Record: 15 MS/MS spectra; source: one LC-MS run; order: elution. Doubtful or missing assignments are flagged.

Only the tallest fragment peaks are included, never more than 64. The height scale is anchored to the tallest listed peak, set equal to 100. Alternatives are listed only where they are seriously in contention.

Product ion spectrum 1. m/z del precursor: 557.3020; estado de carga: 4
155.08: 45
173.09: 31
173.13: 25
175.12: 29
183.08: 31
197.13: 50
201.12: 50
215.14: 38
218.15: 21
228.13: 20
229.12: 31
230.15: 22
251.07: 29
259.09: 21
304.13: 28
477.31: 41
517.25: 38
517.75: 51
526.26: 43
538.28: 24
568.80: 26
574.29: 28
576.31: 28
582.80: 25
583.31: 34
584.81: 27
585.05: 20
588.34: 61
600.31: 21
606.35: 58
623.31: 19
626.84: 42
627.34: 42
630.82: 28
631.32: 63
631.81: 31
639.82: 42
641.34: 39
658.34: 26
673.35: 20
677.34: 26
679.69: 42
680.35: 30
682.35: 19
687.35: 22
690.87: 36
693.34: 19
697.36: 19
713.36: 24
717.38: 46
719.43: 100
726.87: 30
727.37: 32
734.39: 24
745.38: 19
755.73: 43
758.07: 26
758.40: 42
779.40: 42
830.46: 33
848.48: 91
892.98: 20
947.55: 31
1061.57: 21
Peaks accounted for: {"477.31": "y(4)+", "606.35": "y(5)+ +E", "719.43": "y(6)+ +L", "848.48": "y(7)+ +E", "947.55": "y(8)+ +V", "1061.57": "y(9)+ +N", "526.26": "b(9)++", "582.80": "b(10)++ +L", "639.82": "b(11)++ +N", "230.15": "y(4)-H2O++", "588.34": "y(5)-H2O+", "830.46": "y(7)-H2O+", "677.34": "b(6)-NH3+", "517.25": "b(9)-H2O++", "517.75": "b(9)-NH3++", "574.29": "b(10)-NH3++", "630.82": "b(11)-H2O++", "631.32": "b(11)-NH3++", "680.35": "b(12)-H2O++", "745.38": "b(13)-NH3++", "583.31": "b(10)++ isotope"}
Putative peptide: QKHTQAVEELNVELETTKK via the M+1 peak (fairly confident)
Modifications: none | Cleavages seen: 7 of 18 | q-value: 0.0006 | Order not fixed by the main ion series: Q1-E9, T16-K19

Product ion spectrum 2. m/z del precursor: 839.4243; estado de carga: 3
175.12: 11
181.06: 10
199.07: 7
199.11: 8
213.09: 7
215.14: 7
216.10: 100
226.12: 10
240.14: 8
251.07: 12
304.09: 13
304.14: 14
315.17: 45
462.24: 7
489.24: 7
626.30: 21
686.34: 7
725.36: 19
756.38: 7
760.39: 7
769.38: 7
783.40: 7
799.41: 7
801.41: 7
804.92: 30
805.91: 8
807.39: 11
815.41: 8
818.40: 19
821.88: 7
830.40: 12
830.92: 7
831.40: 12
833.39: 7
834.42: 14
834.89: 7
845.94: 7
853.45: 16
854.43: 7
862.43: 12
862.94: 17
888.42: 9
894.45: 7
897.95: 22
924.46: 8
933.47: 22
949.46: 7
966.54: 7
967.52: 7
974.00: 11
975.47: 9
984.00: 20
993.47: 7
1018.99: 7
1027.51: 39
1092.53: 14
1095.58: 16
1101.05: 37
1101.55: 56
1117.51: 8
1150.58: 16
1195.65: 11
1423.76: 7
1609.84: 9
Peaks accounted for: {"175.12": "y(1)+ +R", "489.24": "y(4)+ +QGE", "626.30": "y(5)+ +H", "725.36": "y(6)+ +V", "853.45": "y(7)+ +K", "966.54": "y(8)+ +I", "1095.58": "y(9)+ +E", "1423.76": "y(12)+ +TQV", "804.92": "y(14)++ +GQ", "862.43": "y(15)++ +D", "897.95": "y(16)++ +A", "933.47": "y(17)++ +A", "984.00": "y(18)++ +T", "1027.51": "y(19)++ +S", "1101.05": "y(20)++ +F", "1150.58": "y(21)++ +V", "216.10": "b(2)+ +SQ", "315.17": "b(3)+ +V", "462.24": "b(4)+ +F", "924.46": "y(17)-H2O++", "975.47": "y(18)-NH3++", "1018.99": "y(19)-NH3++", "1092.53": "y(20)-NH3++", "199.07": "b(2)-NH3+", "862.94": "y(15)++ isotope", "1101.55": "y(20)++ isotope"}
Putative peptide: SQVFSTAADGQTQVEIKVHQGER via the M+1 peak (confident)
Modifications: none | Cleavages seen: 16 of 22 | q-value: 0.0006 | Order not fixed by the main ion series: S1-Q2, G10-Q11, T12-V14, Q20-E22

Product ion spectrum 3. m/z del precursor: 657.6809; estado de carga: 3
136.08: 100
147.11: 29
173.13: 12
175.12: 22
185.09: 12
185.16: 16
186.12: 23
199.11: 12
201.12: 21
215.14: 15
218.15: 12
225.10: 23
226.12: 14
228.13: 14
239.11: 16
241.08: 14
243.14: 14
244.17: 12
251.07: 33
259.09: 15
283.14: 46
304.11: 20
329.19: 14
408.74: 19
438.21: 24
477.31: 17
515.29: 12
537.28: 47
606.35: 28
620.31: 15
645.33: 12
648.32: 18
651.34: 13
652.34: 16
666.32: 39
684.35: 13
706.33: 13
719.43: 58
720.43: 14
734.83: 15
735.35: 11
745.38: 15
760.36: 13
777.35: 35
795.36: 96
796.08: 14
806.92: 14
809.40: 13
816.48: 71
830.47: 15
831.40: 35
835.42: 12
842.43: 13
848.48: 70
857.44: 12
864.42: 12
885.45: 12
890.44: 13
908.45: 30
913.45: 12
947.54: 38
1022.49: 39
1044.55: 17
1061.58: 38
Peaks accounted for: {"147.11": "y(1)+ +K", "477.31": "y(4)+ +TTK", "606.35": "y(5)+ +E", "719.43": "y(6)+ +L", "848.48": "y(7)+ +E", "947.54": "y(8)+ +V", "1061.58": "y(9)+ +N", "239.11": "b(2)+ +HT", "438.21": "b(4)+ +QA", "537.28": "b(5)+ +V", "666.32": "b(6)+ +E", "795.36": "b(7)+ +E", "908.45": "b(8)+ +L", "1022.49": "b(9)+ +N", "830.47": "y(7)-H2O+", "1044.55": "y(9)-NH3+", "857.44": "y(15)-NH3++", "777.35": "b(7)-H2O+", "890.44": "b(8)-H2O+", "651.34": "prec-NH3+++", "215.14": "int. EL-CO", "228.13": "int. LN", "241.08": "int. EE-H2O", "243.14": "int. EL", "259.09": "int. EE"}
Putative peptide: HTQAVEELNVELETTKK via the M+2 peak (confident)
Modifications: none | Cleavages seen: 12 of 16 | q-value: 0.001 | Order not fixed by the main ion series: H1-T2, Q3-A4, T14-K16

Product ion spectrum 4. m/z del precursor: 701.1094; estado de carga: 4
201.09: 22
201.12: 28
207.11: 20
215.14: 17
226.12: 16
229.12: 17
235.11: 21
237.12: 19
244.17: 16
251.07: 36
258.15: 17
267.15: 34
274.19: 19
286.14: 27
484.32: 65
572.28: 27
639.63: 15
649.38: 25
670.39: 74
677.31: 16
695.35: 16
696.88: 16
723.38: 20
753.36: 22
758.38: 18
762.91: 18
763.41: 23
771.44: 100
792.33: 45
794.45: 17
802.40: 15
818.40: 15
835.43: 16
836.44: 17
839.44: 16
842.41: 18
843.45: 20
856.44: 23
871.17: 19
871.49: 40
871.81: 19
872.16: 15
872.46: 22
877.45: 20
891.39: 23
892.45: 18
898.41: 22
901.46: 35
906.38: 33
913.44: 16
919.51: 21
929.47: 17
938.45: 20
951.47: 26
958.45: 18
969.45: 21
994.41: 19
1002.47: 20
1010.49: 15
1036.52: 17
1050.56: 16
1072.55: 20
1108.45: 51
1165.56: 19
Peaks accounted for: {"274.19": "y(2)+ +VR", "484.32": "y(4)+ +PL", "670.39": "y(6)+ +GE", "771.44": "y(7)+ +T", "792.33": "b(6)+", "906.38": "b(7)+ +N", "958.45": "b(16)++", "237.12": "a(2)+"}
Putative peptide: TYHNEFNPPKKPMTDDITGEPLVR via the M+2 peak (fairly confident)
Modifications: none | Cleavages seen: 7 of 23 | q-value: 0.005 | Order not fixed by the main ion series: T1-F6, P8-D16, G19-E20, P21-L22, V23-R24

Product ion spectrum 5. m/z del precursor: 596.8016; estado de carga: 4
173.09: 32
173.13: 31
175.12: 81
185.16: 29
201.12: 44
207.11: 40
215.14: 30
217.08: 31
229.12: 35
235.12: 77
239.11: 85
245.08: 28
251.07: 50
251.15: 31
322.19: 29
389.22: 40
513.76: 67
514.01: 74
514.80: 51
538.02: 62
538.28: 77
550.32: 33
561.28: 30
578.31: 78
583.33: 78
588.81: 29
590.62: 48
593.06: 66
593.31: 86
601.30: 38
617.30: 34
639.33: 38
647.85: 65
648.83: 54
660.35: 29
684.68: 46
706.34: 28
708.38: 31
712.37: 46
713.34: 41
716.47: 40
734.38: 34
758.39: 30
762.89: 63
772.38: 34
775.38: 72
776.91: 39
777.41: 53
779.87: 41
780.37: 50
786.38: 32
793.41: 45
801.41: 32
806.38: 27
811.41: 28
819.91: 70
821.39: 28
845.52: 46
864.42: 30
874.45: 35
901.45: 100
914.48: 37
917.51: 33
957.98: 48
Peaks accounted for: {"175.12": "y(1)+ +R", "514.80": "y(9)++", "583.33": "y(10)++ +H", "389.22": "y(10)+++", "647.85": "y(11)++ +E", "712.37": "y(12)++ +E", "762.89": "y(13)++ +T", "819.91": "y(14)++ +N", "901.45": "y(15)++ +Y", "601.30": "y(15)+++", "957.98": "y(16)++ +I", "684.68": "y(17)+++ +H", "513.76": "y(17)++++", "538.02": "y(18)++++ +P", "639.33": "y(11)-NH3++", "811.41": "y(14)-NH3++", "207.11": "a(2)+", "514.01": "y(17)++++ isotope", "538.28": "y(18)++++ isotope"}
Putative peptide: FSPHIYNTEEHIDRAVEAVR via the M+1 peak (confident)
Modifications: none | Cleavages seen: 11 of 19 | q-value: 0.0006 | Order not fixed by the main ion series: F1-S2, I12-V19

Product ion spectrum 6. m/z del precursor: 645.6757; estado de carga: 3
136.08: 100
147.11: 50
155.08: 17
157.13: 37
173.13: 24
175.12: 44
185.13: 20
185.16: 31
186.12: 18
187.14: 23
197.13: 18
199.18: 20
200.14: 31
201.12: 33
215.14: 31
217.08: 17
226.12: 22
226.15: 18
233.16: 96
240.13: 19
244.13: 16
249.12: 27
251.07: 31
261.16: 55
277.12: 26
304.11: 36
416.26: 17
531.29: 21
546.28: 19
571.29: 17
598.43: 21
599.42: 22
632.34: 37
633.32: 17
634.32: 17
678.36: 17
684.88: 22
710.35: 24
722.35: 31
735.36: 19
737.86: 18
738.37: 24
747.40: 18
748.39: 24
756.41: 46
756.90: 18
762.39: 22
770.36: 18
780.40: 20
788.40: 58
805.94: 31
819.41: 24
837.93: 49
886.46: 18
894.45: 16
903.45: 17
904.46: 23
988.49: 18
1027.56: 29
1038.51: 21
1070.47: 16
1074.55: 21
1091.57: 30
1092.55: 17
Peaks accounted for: {"175.12": "y(1)+ +R", "416.26": "y(3)+ +QI", "819.41": "y(6)+ +QM(+15.99)Q", "1091.57": "y(9)+ +GSK", "546.28": "y(9)++", "710.35": "y(12)++ +DNV", "788.40": "y(14)++ +GV", "837.93": "y(15)++ +V", "261.16": "b(2)+ +FL", "1027.56": "y(9)-CH4SO+", "1074.55": "y(9)-NH3+", "678.36": "y(12)-CH4SO++", "805.94": "y(15)-CH4SO++", "233.16": "a(2)+", "226.12": "int. VGS-H2O", "244.13": "int. VGS"}
Putative peptide: FLVGVDNVGSKQM(+15.99)QQIR (fairly confident)
Modifications: oxidation on M13 | Cleavages seen: 7 of 16 | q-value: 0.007 | Order not fixed by the main ion series: F1-L2, G4-V5, D6-V8, G9-K11, Q12-Q14, Q15-I16

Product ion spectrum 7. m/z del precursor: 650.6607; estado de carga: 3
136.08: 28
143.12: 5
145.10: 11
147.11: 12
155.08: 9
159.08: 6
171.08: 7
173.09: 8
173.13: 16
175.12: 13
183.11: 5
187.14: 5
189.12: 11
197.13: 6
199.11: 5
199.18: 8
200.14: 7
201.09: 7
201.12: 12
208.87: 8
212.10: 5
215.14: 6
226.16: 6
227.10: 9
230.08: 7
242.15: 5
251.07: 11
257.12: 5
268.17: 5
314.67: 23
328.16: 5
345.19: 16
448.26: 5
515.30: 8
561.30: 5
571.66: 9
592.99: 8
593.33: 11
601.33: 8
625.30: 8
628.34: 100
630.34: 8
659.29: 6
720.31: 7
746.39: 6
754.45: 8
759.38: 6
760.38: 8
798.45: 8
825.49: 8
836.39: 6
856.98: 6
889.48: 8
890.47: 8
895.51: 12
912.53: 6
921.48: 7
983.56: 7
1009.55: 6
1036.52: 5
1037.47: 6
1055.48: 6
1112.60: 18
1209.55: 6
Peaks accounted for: {"175.12": "y(1)+ +R", "345.19": "y(3)+ +P(+15.99)G", "515.30": "y(5)+ +GL", "628.34": "y(6)+ +P(+15.99)", "314.67": "y(6)++", "798.45": "y(8)+ +GL", "895.51": "y(9)+ +P", "448.26": "y(9)++", "1009.55": "y(11)+ +GG", "242.15": "b(3)+ +GAI", "1055.48": "b(14)+", "1209.55": "b(16)+ +PG", "328.16": "y(3)-NH3+", "1037.47": "b(14)-H2O+", "212.10": "int. GGP", "268.17": "int. PGL"}
Putative peptide: GAIGASGGSGPEGGPGLP(+15.99)GLP(+15.99)GR (tentative)

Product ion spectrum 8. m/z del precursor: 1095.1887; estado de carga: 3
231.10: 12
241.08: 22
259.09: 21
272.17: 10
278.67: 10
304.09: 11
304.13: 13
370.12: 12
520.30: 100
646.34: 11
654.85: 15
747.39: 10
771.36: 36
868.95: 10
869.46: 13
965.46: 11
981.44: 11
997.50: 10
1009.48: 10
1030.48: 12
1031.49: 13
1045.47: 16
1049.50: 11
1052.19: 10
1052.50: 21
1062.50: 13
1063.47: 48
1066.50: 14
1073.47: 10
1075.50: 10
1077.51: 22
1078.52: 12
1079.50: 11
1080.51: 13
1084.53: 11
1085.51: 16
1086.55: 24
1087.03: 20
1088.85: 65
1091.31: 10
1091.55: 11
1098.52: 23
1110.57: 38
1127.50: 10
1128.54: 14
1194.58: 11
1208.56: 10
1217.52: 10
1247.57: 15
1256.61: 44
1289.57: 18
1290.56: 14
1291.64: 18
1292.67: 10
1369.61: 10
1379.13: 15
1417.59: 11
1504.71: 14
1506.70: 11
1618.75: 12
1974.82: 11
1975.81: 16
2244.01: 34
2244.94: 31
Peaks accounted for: {"272.17": "y(2)+ +PR", "278.67": "y(4)++ +QR", "520.30": "y(8)++", "654.85": "y(11)++ +PGD", "747.39": "y(13)++ +AN", "868.95": "y(16)++ +ATA", "997.50": "y(18)++ +QE", "1110.57": "y(20)++ +PE", "1256.61": "y(22)++ +YE", "771.36": "b(6)+", "1063.47": "b(8)+ +YE", "1289.57": "b(10)+ +PE", "2244.01": "b(20)+", "646.34": "y(11)-NH3++", "1045.47": "b(8)-H2O+", "1088.85": "prec-H2O+++", "869.46": "y(16)++ isotope"}
Putative peptide: EIQREDYEPEQEATAANPGDLLQEQRPR via the M+1 peak (fairly confident)
Modifications: none | Cleavages seen: 9 of 27 | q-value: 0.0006 | Order not fixed by the main ion series: E1-D6, Y7-E8, P9-E10, Q11-E12, A13-A15, A16-N17, P18-D20, L21-E24, Q25-R26, P27-R28

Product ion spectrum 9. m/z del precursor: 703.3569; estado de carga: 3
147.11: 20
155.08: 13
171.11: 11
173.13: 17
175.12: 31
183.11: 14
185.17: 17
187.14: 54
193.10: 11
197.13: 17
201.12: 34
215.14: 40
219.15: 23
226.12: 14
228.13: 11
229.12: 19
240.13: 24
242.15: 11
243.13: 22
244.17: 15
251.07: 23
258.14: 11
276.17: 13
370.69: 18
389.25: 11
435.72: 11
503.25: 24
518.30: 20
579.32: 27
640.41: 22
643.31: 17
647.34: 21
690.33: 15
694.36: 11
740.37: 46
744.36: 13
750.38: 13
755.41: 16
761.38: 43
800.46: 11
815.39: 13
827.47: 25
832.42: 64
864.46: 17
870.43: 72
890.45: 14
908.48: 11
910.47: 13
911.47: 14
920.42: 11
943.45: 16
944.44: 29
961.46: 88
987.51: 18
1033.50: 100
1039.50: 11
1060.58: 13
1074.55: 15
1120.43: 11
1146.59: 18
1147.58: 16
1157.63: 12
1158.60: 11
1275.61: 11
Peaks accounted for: {"175.12": "y(1)+ +R", "276.17": "y(2)+ +T", "389.25": "y(3)+ +L", "518.30": "y(4)+ +E", "647.34": "y(5)+ +E", "761.38": "y(6)+ +N", "832.42": "y(7)+ +A", "961.46": "y(8)+ +E", "1074.55": "y(9)+ +I", "242.15": "b(2)+ +IQ", "755.41": "b(6)+", "870.43": "b(7)+ +D", "435.72": "b(7)++", "1033.50": "b(8)+ +Y", "744.36": "y(6)-NH3+", "815.39": "y(7)-NH3+", "943.45": "y(8)-H2O+", "187.14": "int. LT-CO", "197.13": "int. LT-H2O", "201.12": "int. LD-CO", "215.14": "int. LT", "229.12": "int. LD", "243.13": "int. EL"}
Putative peptide: IQRELDDYIEANEELTR via the M+1 peak (fairly confident)
Modifications: none | Cleavages seen: 12 of 16 | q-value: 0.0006 | Order not fixed by the main ion series: I1-Q2, R3-D6

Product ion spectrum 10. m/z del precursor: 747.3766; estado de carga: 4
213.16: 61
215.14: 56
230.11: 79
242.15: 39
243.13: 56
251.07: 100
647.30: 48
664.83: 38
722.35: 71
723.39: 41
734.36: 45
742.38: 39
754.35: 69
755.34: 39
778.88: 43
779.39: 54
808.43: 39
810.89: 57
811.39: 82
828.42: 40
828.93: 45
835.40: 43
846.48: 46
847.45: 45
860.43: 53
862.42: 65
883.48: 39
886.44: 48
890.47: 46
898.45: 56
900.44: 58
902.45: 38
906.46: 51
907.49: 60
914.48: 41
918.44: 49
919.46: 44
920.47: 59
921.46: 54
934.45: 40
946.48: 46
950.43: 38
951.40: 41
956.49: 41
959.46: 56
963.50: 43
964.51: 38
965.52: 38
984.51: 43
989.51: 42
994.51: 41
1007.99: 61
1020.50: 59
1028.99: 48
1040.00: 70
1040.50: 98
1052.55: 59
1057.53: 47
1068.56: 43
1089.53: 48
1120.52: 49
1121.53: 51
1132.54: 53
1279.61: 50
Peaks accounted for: {"647.30": "y(11)++", "754.35": "y(13)++ +DV", "810.89": "y(14)++ +I", "860.43": "y(15)++ +V", "1040.00": "y(18)++ +PFD", "1089.53": "y(19)++ +V", "919.46": "y(24)+++", "230.11": "b(2)+ +TQ", "808.43": "b(7)+", "907.49": "b(8)+ +V", "722.35": "y(13)-CH4SO++", "1057.53": "y(19)-CH4SO++", "890.47": "b(8)-NH3+", "811.39": "y(14)++ isotope", "1040.50": "y(18)++ isotope"}
Putative peptide: TQLEAHKVPFDVIDVAQDSDALDRM(+15.99)R via the M+1 peak (fairly confident)
Modifications: oxidation on M25 | Cleavages seen: 7 of 25 | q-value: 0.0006 | Order not fixed by the main ion series: T1-Q2, L3-K7, P9-D11, D14-V15, A16-R26

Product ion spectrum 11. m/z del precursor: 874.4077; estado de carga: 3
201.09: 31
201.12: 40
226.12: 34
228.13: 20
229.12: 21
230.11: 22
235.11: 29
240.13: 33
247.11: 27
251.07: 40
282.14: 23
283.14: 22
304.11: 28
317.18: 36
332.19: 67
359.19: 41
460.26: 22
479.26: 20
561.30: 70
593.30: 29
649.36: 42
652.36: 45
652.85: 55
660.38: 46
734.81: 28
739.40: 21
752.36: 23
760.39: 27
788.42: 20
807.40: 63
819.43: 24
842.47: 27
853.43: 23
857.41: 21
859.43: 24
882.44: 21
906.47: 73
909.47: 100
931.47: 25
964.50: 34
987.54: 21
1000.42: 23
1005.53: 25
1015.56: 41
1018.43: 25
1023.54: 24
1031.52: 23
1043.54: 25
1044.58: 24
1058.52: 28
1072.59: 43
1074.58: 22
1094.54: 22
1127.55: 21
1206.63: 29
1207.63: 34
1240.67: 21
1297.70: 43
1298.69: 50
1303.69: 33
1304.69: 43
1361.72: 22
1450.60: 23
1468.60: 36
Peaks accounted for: {"332.19": "y(3)+ +KGQ", "460.26": "y(4)+ +Q", "561.30": "y(5)+ +T", "660.38": "y(6)+ +V", "807.40": "y(7)+ +M(+15.99)", "906.47": "y(8)+ +V", "1005.53": "y(9)+ +V", "201.09": "b(2)+ +EA", "1018.43": "b(10)+", "1468.60": "b(14)+", "734.81": "b(14)++", "842.47": "y(8)-CH4SO+", "987.54": "y(9)-H2O+", "1000.42": "b(10)-H2O+", "1450.60": "b(14)-H2O+"}
Putative peptide: EADTDSDGKVSYAEFVVM(+15.99)VTQKGQ via the M+1 peak (fairly confident)
Modifications: oxidation on M18 | Cleavages seen: 10 of 23 | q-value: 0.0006 | Order not fixed by the main ion series: E1-A2, D3-V10, S11-E14, K22-Q24

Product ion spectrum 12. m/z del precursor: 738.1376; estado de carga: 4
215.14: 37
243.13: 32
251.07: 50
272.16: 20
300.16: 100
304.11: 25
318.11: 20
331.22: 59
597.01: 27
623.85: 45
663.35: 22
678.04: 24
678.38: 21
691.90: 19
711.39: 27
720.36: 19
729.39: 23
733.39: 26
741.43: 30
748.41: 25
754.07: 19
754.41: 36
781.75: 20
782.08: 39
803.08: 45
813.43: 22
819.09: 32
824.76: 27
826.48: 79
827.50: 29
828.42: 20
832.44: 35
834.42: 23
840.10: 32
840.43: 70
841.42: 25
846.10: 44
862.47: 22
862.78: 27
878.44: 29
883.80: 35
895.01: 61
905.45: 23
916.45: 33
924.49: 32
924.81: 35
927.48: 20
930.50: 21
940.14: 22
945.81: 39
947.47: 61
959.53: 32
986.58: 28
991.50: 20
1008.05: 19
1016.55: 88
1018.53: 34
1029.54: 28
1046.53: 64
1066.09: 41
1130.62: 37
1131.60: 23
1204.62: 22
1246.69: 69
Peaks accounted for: {"331.22": "y(2)+ +RR", "272.16": "y(4)++ +PD", "828.42": "y(7)+ +GVE", "691.90": "y(12)++", "741.43": "y(13)++ +V", "826.48": "y(15)++ +GI", "895.01": "y(16)++ +H", "597.01": "y(16)+++", "959.53": "y(17)++ +E", "1016.55": "y(18)++ +N", "678.04": "y(18)+++", "1066.09": "y(19)++ +V", "1130.62": "y(20)++ +E", "754.07": "y(20)+++", "803.08": "y(21)+++ +M(+15.99)", "846.10": "y(22)+++ +E", "883.80": "y(23)+++ +L", "945.81": "y(25)+++ +GE", "300.16": "b(3)+ +IGE", "840.43": "b(15)++", "1008.05": "y(18)-NH3++", "733.39": "prec-H2O++++", "215.14": "int. EL-CO", "243.13": "int. EL", "754.41": "y(20)+++ isotope"}
Putative peptide: IGELEM(+15.99)EVNEHGIVIEALKGVEPDRR via the M+1 peak (confident)
Modifications: oxidation on M6 | Cleavages seen: 16 of 25 | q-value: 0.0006 | Order not fixed by the main ion series: G2-E3, G12-I13, E16-K19, G20-E22, P23-D24

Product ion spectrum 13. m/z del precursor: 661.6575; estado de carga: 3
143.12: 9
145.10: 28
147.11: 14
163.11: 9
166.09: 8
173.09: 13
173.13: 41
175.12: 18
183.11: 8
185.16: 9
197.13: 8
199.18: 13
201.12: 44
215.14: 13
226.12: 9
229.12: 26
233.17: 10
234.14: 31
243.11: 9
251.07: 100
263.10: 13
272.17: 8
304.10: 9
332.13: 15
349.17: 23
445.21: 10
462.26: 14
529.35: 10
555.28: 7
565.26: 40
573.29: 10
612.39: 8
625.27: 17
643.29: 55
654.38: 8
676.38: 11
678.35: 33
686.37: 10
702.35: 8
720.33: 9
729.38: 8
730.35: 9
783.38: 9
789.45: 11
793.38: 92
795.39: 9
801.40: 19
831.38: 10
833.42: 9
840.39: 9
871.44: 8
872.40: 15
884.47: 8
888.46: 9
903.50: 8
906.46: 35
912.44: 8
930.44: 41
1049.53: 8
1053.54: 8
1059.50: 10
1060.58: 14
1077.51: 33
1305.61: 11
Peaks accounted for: {"147.11": "y(1)+ +K", "234.14": "y(2)+ +S", "349.17": "y(3)+ +D", "462.26": "y(4)+ +I", "565.26": "y(5)+ +C", "678.35": "y(6)+ +I", "793.38": "y(7)+ +D", "906.46": "y(8)+ +L", "201.12": "b(2)+ +VT", "573.29": "b(5)+ +DKE", "686.37": "b(6)+ +I", "801.40": "b(7)+ +D", "930.44": "b(8)+ +E", "1077.51": "b(9)+ +F", "1305.61": "b(11)+ +LD", "166.09": "y(3)-H2O++", "888.46": "y(8)-H2O+", "183.11": "b(2)-H2O+", "555.28": "b(5)-H2O+", "783.38": "b(7)-H2O+", "912.44": "b(8)-H2O+", "1059.50": "b(9)-H2O+", "173.13": "a(2)+", "229.12": "int. ID", "332.13": "int. DIC", "445.21": "int. LDIC"}
Putative peptide: VTDKEIDEFLDICIDSK (fairly confident)

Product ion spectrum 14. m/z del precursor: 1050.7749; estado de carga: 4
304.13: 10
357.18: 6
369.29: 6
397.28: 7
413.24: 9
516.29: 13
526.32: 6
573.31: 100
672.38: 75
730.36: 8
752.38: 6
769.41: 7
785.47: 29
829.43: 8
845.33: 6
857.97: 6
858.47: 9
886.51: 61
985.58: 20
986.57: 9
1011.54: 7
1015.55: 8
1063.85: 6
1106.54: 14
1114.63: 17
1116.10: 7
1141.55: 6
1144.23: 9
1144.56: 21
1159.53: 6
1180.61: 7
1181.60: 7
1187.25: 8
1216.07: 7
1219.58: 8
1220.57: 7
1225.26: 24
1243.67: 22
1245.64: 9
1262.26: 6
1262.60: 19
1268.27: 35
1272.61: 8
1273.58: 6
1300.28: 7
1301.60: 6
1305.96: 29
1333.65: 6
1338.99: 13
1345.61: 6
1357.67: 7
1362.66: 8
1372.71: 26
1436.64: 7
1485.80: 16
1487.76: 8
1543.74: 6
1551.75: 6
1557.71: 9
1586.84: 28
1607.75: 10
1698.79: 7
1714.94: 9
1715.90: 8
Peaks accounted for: {"516.29": "y(4)+", "573.31": "y(5)+ +G", "672.38": "y(6)+ +V", "785.47": "y(7)+ +L", "886.51": "y(8)+ +T", "985.58": "y(9)+ +V", "1114.63": "y(10)+ +E", "1243.67": "y(11)+ +E", "1372.71": "y(12)+ +E", "1485.80": "y(13)+ +L", "1586.84": "y(14)+ +T", "1714.94": "y(15)+ +K", "857.97": "y(15)++", "1015.55": "y(18)++ +ESV", "1106.54": "y(29)+++", "1144.23": "y(30)+++ +L", "1187.25": "y(31)+++ +E", "1225.26": "y(32)+++ +N", "1268.27": "y(33)+++ +E", "1305.96": "y(34)+++ +L", "1338.99": "y(35)+++ +V", "1362.66": "y(36)+++ +A", "397.28": "b(4)+", "526.32": "b(5)+ +E", "769.41": "b(7)+ +NE", "1011.54": "b(9)+ +LE", "1357.67": "b(24)++", "1607.75": "b(28)++", "752.38": "b(7)-NH3+", "1698.79": "b(30)-H2O++", "369.29": "a(4)+", "357.18": "int. LEN", "413.24": "int. AVLE", "858.47": "y(15)++ isotope", "1144.56": "y(30)+++ isotope"}
Putative peptide: IAVLENELEETENRAEEAEESVKTLEEEVTLVGNNLR via the M+1 peak (leaning); alternatively IAVLENELEETEN(+0.98)RAEEAEESVKTLEEEVTLVGNNLR (doubtful)

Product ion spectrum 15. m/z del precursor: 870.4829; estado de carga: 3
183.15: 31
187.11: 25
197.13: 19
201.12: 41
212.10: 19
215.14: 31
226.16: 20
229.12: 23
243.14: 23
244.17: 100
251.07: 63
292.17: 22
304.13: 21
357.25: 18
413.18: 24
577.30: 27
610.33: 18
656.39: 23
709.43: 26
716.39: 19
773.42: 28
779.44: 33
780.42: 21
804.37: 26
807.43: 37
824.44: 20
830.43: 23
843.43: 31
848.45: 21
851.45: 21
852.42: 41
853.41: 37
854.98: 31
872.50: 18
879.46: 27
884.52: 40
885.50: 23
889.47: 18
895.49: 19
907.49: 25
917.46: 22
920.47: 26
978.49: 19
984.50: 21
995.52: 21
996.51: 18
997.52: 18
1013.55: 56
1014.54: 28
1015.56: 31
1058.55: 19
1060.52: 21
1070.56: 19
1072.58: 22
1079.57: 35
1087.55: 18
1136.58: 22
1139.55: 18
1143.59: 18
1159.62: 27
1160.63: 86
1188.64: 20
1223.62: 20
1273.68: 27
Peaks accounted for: {"244.17": "y(2)+ +PK", "357.25": "y(3)+ +L", "656.39": "y(6)+ +GEL", "884.52": "y(8)+ +DL", "1013.55": "y(9)+ +E", "1160.63": "y(10)+ +F", "1273.68": "y(11)+ +L", "292.17": "b(2)+ +YK", "577.30": "b(5)+ +GDL", "773.42": "b(7)+ +PV", "920.47": "b(16)++", "226.16": "y(2)-H2O+", "995.52": "y(9)-H2O+", "996.51": "y(9)-NH3+", "1143.59": "y(10)-NH3+", "716.39": "b(13)-NH3++"}
Putative peptide: YKGDLPVKVTSFLFEDLGELLPK via the M+1 peak (confident)
Modifications: none | Cleavages seen: 11 of 22 | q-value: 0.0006 | Order not fixed by the main ion series: Y1-K2, G3-L5, P6-V7, K8-F12, G18-L20, P22-K23

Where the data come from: This one is from Pocillopora acuta. The protease used was trypsin. Fragment spectra were generated by HCD and measured on Q Exactive HF.